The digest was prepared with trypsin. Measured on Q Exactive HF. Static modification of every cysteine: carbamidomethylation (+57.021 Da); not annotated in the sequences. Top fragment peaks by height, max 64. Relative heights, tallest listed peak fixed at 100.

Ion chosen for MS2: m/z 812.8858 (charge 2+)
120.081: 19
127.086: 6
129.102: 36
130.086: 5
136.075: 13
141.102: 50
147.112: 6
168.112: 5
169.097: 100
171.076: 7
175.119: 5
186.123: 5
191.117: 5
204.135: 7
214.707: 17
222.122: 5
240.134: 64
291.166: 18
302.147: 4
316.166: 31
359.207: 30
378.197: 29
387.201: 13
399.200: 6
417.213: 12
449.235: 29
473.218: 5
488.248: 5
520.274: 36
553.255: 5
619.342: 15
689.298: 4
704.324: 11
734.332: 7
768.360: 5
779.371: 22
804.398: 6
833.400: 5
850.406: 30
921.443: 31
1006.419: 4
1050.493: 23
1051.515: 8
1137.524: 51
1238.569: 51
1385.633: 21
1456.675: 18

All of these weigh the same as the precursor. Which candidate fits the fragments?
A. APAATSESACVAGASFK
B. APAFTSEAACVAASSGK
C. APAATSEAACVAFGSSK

APAFTSEAACVAASSGK (B). For the b and y ions, the match counts are 5 for A, 21 for B and 6 for C.

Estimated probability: 99%
Ion assignments: y1 (147.112); y2 (204.135); y3 (291.166); y4 (378.197); y5 (449.235); y6 (520.274); y7 (619.342); y8 (779.371); y9 (850.406); y10 (921.443); y11 (1050.493); y12 (1137.524); y13 (1238.569); y14 (1385.633); y15 (1456.675); b2 (169.097); b3 (240.134); b4 (387.201); b5 (488.248); b7 (704.324); b10 (1006.419); y1-H2O (129.102); y1-NH3 (130.086); y2-H2O (186.123); y16-H2O++ (768.360); b3-H2O (222.122); a2 (141.102); a4 (359.207); internal-PAF (316.166); internal-PAFT (417.213); immonium F (120.081)